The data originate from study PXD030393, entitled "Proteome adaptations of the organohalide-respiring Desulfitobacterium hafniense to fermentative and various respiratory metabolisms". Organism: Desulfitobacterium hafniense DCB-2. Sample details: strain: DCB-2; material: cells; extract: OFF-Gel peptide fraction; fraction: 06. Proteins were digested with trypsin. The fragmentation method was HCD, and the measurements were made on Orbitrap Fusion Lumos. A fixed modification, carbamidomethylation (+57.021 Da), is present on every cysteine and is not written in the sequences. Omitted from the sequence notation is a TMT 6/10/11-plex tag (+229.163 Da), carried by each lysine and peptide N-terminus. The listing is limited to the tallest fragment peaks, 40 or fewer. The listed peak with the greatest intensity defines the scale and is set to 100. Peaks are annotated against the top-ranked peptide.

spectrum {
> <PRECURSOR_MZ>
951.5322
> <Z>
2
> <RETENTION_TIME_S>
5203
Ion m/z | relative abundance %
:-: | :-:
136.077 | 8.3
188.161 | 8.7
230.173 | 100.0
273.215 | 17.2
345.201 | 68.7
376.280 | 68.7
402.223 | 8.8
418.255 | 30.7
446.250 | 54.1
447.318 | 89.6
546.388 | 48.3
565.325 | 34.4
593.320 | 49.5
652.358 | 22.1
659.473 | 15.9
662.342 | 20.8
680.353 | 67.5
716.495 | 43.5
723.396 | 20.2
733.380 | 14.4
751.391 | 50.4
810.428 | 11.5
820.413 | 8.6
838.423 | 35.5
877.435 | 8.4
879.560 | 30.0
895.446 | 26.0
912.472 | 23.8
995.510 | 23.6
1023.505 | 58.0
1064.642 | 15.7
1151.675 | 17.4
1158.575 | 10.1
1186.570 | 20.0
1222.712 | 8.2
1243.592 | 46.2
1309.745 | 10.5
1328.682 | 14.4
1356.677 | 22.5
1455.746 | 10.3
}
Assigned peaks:
m/z 136.077: imm Y
m/z 230.173: cleaved tag
m/z 345.201: b1
m/z 376.280: y1
m/z 418.255: a2
m/z 446.250: b2
m/z 447.318: y2
m/z 546.388: y3
m/z 565.325: a3
m/z 593.320: b3
m/z 652.358: a4
m/z 659.473: y4
m/z 662.342: b4-H2O
m/z 680.353: b4
m/z 716.495: y5
m/z 723.396: a5
m/z 733.380: b5-H2O
m/z 751.391: b5
m/z 810.428: a6
m/z 820.413: b6-H2O
m/z 838.423: b6
m/z 877.435: b7-H2O
m/z 879.560: y6
m/z 895.446: b7
m/z 995.510: a8
m/z 1023.505: b8
m/z 1064.642: y8
m/z 1151.675: y9
m/z 1158.575: a9
m/z 1186.570: b9
m/z 1222.712: y10
m/z 1243.592: b10
m/z 1309.745: y11
m/z 1328.682: a11
m/z 1356.677: b11
m/z 1455.746: b12
First choice: DTFSASGQYGLVAK
Estimated confidence: near certain, 99%
Matched intensity: 95%
Source protein: Major membrane immunogen, membrane-anchored lipoprotein (Dhaf_1503, B8FP30)
Residues: 89-102
Species: Desulfitobacterium hafniense
Precursor neutral mass: 1901.050 Da
Order not shown by the fragments: none